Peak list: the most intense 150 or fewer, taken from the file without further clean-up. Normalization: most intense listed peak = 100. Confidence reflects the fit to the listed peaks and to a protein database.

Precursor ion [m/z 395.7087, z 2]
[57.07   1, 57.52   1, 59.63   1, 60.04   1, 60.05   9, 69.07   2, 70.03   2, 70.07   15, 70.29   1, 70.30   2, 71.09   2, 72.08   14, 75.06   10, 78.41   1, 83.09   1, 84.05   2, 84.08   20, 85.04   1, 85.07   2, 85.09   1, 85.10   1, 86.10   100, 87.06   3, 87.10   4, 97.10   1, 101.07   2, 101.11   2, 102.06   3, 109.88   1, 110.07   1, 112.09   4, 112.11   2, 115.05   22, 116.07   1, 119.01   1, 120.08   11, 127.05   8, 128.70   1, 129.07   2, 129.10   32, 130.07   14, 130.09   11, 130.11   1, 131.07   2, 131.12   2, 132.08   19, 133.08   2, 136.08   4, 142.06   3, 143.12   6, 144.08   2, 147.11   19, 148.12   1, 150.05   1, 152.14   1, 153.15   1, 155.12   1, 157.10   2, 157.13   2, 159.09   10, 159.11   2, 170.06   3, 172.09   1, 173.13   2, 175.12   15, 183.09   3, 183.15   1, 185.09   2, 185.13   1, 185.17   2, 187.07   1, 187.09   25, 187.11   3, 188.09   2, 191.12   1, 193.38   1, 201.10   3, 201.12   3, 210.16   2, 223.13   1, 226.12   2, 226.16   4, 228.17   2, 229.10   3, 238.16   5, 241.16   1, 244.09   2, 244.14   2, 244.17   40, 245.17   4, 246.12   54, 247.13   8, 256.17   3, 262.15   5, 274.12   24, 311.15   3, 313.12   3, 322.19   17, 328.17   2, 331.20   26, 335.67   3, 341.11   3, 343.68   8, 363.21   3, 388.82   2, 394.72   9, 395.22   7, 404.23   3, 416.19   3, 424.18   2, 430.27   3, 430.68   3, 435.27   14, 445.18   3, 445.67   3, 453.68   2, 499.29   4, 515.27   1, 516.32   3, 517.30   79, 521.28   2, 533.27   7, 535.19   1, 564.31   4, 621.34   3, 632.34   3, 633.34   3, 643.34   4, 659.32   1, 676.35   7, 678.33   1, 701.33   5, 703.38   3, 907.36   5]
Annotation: 60.05 -> a1, 70.07 -> imm P, 72.08 -> imm V, 84.08 -> imm K-NH3, 85.09 -> imm K-NH3 iso1, 101.11 -> imm K, 129.10 -> y1-H2O, 130.09 -> y1-NH3, 130.11 -> y1-H2O iso1, 147.11 -> y1, 148.12 -> y1 iso1, 159.09 -> imm W, 226.16 -> y2-H2O, 244.17 -> y2, 245.17 -> y2 iso1, 246.12 -> a2, 247.13 -> a2 iso1, 274.12 -> b2, 331.20 -> y3, 343.68 -> y6-NH3²⁺, 430.27 -> y4, 499.29 -> y5-H2O, 517.30 -> y5, 703.38 -> y6
Match: SWSVSPK
Match confidence: very high
Could also be: n/a
PTMs: none
Formula: C36H55N9O11
Monoisotopic mass: 789.4021 Da
Precursor error: +0.9 ppm
Share of listed intensity explained: 45%
Protein match: GlcNAc-PI de-N-acetylase (SAMN05444388_11021, A0A1M5SIW9)
Protein positions: 546-552
Neutral mass: 789.403 Da
Order not shown by the fragments: none

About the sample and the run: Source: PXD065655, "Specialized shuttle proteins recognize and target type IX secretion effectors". This one is from Flavobacterium johnsoniae. Conditions of this sample: strain: CJ1827 (streptomycin-resistant derivative of ATCC 17061); material: cell lysate; medium: Casitone Yeast Extract (CYE); extract: anti-GFP co-immunoprecipitation after DSSO cross-linking. The peptides result from digestion with trypsin. The peptides were measured on Q Exactive Plus. Note that fragments of known charge are reported as if singly charged.